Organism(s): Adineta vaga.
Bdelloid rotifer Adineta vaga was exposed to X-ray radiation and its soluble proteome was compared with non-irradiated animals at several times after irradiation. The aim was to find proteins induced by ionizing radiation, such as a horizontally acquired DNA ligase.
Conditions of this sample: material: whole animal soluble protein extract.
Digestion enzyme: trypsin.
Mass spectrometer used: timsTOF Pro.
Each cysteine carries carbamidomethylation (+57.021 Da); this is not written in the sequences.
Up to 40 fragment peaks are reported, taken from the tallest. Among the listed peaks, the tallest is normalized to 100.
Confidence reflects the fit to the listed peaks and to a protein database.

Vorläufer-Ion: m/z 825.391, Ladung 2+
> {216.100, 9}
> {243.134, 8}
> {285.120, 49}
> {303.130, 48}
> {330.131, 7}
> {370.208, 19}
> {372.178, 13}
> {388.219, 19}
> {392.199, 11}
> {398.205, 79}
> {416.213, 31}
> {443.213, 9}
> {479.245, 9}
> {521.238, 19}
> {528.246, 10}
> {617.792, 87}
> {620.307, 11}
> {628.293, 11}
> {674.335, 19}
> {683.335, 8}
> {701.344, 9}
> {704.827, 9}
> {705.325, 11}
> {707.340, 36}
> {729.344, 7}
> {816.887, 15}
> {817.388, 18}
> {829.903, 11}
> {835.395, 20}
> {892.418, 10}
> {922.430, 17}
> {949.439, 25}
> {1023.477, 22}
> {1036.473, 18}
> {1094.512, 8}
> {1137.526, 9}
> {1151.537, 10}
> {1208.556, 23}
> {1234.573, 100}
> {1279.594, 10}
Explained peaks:
285.120  int. SSQ-H2O
303.130  int. SSQ
392.199  y3
521.238  y4
620.307  y5
704.827  y14²⁺
705.325  y14²⁺ 13C
816.887  prec-NH3²⁺
817.388  y7-H2O
835.395  y7
922.430  y8
1023.477  y9
1094.512  y10
1151.537  y11
1208.556  y12
1279.594  y13
Rank 1: LQEAGGATSSQVEMNK, probability 99%
Molecular formula: C66H112N20O27S
Calculated monoisotopic mass: 1648.7726 Da
Backbone bonds with an ion: 11 of 15
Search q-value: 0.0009
Observed mass: 1648.767 Da
Residues whose order the peaks leave open: L1-Q2, S10-Q11, M14-K16